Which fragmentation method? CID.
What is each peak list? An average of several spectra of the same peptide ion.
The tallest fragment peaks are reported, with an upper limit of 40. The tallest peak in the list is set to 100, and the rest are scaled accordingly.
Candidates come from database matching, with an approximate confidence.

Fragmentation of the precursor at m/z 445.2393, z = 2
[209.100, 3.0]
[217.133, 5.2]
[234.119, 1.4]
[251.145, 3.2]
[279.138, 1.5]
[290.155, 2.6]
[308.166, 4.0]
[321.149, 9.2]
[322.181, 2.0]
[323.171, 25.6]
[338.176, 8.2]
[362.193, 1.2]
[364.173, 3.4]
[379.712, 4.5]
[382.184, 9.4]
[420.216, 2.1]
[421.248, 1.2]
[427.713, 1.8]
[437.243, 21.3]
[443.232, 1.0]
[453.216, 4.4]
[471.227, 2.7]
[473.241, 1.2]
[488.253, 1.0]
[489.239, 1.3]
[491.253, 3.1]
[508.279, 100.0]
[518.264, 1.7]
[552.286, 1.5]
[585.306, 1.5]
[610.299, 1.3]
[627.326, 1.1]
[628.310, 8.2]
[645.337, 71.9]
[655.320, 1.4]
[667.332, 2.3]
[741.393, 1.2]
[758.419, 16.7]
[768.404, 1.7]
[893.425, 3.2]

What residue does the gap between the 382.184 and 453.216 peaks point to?
Gap 71.032: alanine (A), residue mass 71.037.

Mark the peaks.
338.176 y2 +YR, 437.243 y3 +V, 508.279 y4 +A, 645.337 y5 +H, 323.171 y5++, 758.419 y6 +L, 379.712 y6++, 382.184 b3 +MLH, 453.216 b4 +A, 552.286 b5 +V, 321.149 y2-NH3, 420.216 y3-NH3, 491.253 y4-NH3, 628.310 y5-NH3, 741.393 y6-NH3, 364.173 b3-H2O, 217.133 a2, 209.100 internal HA, 251.145 internal LH, 308.166 internal HAV, 322.181 internal LHA, 421.248 internal LHAV, 471.227 internal HAVY

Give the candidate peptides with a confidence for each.
MLHAVYR
Reliability: very high, 99%

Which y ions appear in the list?
y2, y3, y4, y5 and y6.

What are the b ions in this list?
b3, b4 and b5.

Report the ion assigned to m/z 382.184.
At m/z 382.184: b3, corresponding to the first 3 residues (MLH), charge 1+.